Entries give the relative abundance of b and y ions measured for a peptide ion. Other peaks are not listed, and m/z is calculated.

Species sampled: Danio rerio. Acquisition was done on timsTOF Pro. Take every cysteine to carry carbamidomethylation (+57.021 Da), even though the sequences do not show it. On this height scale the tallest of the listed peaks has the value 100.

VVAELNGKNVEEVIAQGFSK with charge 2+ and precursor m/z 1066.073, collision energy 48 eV
-----
438.2347 (rel. 100) = y4
512.3079 (rel. 22) = b5
566.2933 (rel. 52) = y5
626.3508 (rel. 41) = b6
637.3304 (rel. 24) = y6
750.4145 (rel. 96) = y7
978.5255 (rel. 24) = y9
-----

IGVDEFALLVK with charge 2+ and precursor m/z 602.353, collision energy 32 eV
-----
246.1812 (rel. 22) = y2
270.1812 (rel. 2) = b3
359.2653 (rel. 52) = y3
385.2082 (rel. 42) = b4
472.3493 (rel. 11) = y4
514.2507 (rel. 9) = b5
543.3865 (rel. 49) = y5
661.3192 (rel. 6) = b6
690.4549 (rel. 91) = y6
732.3563 (rel. 41) = b7
819.4975 (rel. 16) = y7
845.4404 (rel. 33) = b8
934.5244 (rel. 5) = y8
958.5244 (rel. 3) = b9
1033.5928 (rel. 17) = y9
1090.6143 (rel. 100) = y10
-----

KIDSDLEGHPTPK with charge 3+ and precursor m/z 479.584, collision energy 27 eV
-----
222.6263 (rel. 33) = b4++
242.1863 (rel. 25) = b2
244.1656 (rel. 41) = y2
290.1661 (rel. 41) = y5++
318.6768 (rel. 50) = y6++
345.2133 (rel. 35) = y3
357.2133 (rel. 32) = b3
383.1981 (rel. 16) = y7++
429.7138 (rel. 59) = b8++
439.7402 (rel. 18) = y8++
442.2660 (rel. 59) = y4
444.2453 (rel. 44) = b4
497.2536 (rel. 51) = y9++
498.2433 (rel. 36) = b9++
540.7697 (rel. 33) = y10++
546.7697 (rel. 23) = b10++
559.2722 (rel. 52) = b5
579.3250 (rel. 28) = y5
597.2935 (rel. 30) = b11++
598.2831 (rel. 79) = y11++
636.3464 (rel. 100) = y6
645.8199 (rel. 28) = b12++
654.8251 (rel. 48) = y12++
672.3563 (rel. 60) = b6
765.3890 (rel. 39) = y7
801.3989 (rel. 19) = b7
858.4203 (rel. 41) = b8
878.4730 (rel. 38) = y8
993.5000 (rel. 16) = y9
995.4792 (rel. 7) = b9
1080.5320 (rel. 16) = y10
1195.5590 (rel. 35) = y11
-----

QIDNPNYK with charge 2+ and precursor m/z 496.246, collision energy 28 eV
-----
242.1499 (rel. 25) = b2
310.1761 (rel. 42) = y2
357.1768 (rel. 24) = b3
424.2191 (rel. 32) = y3
471.2198 (rel. 25) = b4
521.2719 (rel. 100) = y4
568.2725 (rel. 29) = b5
635.3148 (rel. 31) = y5
682.3155 (rel. 6) = b6
750.3417 (rel. 85) = y6
845.3788 (rel. 15) = b7
863.4258 (rel. 33) = y7
-----

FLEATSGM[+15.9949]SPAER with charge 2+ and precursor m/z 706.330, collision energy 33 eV
-----
261.1598 (rel. 34) = b2
375.1987 (rel. 35) = y3
390.2024 (rel. 85) = b3
461.2395 (rel. 43) = b4
472.2514 (rel. 73) = y4
559.2834 (rel. 69) = y5
562.2872 (rel. 17) = b5
649.3192 (rel. 27) = b6
706.3188 (rel. 10) = y6
706.3406 (rel. 100) = b7
763.3403 (rel. 70) = y7
850.3723 (rel. 57) = y8
853.3760 (rel. 26) = b8
951.4200 (rel. 32) = y9
1022.4572 (rel. 47) = y10
1151.4998 (rel. 57) = y11
-----

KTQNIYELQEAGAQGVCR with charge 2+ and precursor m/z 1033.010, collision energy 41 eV
-----
230.1499 (rel. 12) = b2
335.1496 (rel. 44) = y2
358.2085 (rel. 44) = b3
434.2180 (rel. 11) = y3
472.2514 (rel. 33) = b4
491.2395 (rel. 100) = y4
585.3355 (rel. 96) = b5
619.2980 (rel. 45) = y5
690.3351 (rel. 38) = y6
747.3566 (rel. 64) = y7
748.3988 (rel. 53) = b6
818.3937 (rel. 86) = y8
877.4414 (rel. 55) = b7
947.4363 (rel. 81) = y9
990.5255 (rel. 51) = b8
1075.4949 (rel. 88) = y10
1118.5841 (rel. 42) = b9
1188.5790 (rel. 76) = y11
1247.6266 (rel. 41) = b10
1317.6216 (rel. 47) = y12
1318.6638 (rel. 20) = b11
1375.6852 (rel. 5) = b12
1446.7223 (rel. 30) = b13
1480.6849 (rel. 39) = y13
1593.7689 (rel. 5) = y14
1631.8024 (rel. 10) = b15
-----

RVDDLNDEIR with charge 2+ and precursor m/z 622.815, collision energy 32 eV
-----
256.1768 (rel. 37) = b2
288.2030 (rel. 90) = y2
371.2037 (rel. 30) = b3
417.2456 (rel. 86) = y3
486.2307 (rel. 100) = b4
599.3148 (rel. 56) = b5
646.3155 (rel. 43) = y5
713.3577 (rel. 13) = b6
759.3995 (rel. 60) = y6
828.3846 (rel. 24) = b7
874.4265 (rel. 8) = y7
957.4272 (rel. 51) = b8
989.4534 (rel. 9) = y8
1070.5112 (rel. 9) = b9
1088.5219 (rel. 31) = y9
-----

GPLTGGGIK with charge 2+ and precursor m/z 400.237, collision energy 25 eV
-----
260.1969 (rel. 9) = y2
268.1656 (rel. 6) = b3
317.2183 (rel. 2) = y3
369.2133 (rel. 12) = b4
374.2398 (rel. 7) = y4
431.2613 (rel. 15) = y5
483.2562 (rel. 6) = b6
532.3090 (rel. 100) = y6
645.3930 (rel. 41) = y7
742.4457 (rel. 2) = y8
-----

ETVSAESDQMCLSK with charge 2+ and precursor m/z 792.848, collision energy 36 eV
-----
417.1980 (rel. 16) = b4
488.2351 (rel. 100) = b5
507.2596 (rel. 32) = y4
617.2777 (rel. 57) = b6
638.3000 (rel. 48) = y5
704.3098 (rel. 13) = b7
766.3586 (rel. 67) = y6
819.3367 (rel. 33) = b8
881.3856 (rel. 13) = y7
947.3953 (rel. 20) = b9
968.4176 (rel. 28) = y8
1097.4602 (rel. 13) = y9
1168.4973 (rel. 59) = y10
1238.4664 (rel. 33) = b11
1255.5293 (rel. 13) = y11
-----

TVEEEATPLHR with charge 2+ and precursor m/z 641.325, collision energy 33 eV
-----
312.1779 (rel. 52) = y2
330.1660 (rel. 47) = b3
425.2619 (rel. 28) = y3
459.2086 (rel. 28) = b4
522.3147 (rel. 100) = y4
623.3624 (rel. 29) = y5
694.3995 (rel. 52) = y6
823.4421 (rel. 21) = y7
952.4847 (rel. 38) = y8
1081.5272 (rel. 11) = y9
-----

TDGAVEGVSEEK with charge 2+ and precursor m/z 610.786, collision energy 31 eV
-----
217.0819 (rel. 88) = b2
274.1034 (rel. 69) = b3
276.1554 (rel. 66) = y2
345.1405 (rel. 83) = b4
405.1980 (rel. 43) = y3
444.2089 (rel. 34) = b5
492.2300 (rel. 29) = y4
573.2515 (rel. 26) = b6
591.2985 (rel. 43) = y5
630.2729 (rel. 12) = b7
648.3199 (rel. 24) = y6
729.3414 (rel. 57) = b8
777.3625 (rel. 100) = y7
876.4309 (rel. 55) = y8
947.4680 (rel. 58) = y9
1004.4895 (rel. 70) = y10
1119.5165 (rel. 48) = y11
-----